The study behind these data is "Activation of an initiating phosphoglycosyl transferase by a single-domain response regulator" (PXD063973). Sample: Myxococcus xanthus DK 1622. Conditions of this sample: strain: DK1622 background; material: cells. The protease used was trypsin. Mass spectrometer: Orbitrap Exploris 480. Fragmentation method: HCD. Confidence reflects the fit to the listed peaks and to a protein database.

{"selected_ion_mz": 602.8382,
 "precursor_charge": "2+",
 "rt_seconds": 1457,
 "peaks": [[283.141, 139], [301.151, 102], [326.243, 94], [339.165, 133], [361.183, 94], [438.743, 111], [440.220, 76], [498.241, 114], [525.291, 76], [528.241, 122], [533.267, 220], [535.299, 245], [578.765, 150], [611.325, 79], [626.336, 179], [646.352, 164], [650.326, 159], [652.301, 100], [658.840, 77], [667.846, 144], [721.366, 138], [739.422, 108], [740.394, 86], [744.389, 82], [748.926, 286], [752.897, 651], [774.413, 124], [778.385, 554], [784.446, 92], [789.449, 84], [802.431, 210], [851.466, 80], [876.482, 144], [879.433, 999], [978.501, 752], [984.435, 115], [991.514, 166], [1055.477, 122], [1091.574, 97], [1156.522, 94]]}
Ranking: {"ILVTGADGFVGR": "99%"}
PTMs: none
Formula: C54H89N15O16
Precursor error: +0.6 ppm
Cleavages seen: 6 of 11
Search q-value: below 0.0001
Protein match: GDP-4-dehydro-6-deoxy-D-mannose reductase (rmd, Q1D1J5)
Residues: 3-14
Species: Myxococcus xanthus
Measured neutral mass: 1203.662 Da
Interpreted peaks:
  326.243 b3
  361.183 y7^2+
  440.220 y9^2+
  535.299 y5
  650.326 y6
  721.366 y7
  778.385 y8
  879.433 y9
  978.501 y10
Likely co-fragmented peptide: NSVGLETLDHLTHNVR/3 at m/z 602.31, with b3 301.151, y4 525.291, y5 626.336, y6 739.422, y7 876.482, y8 991.514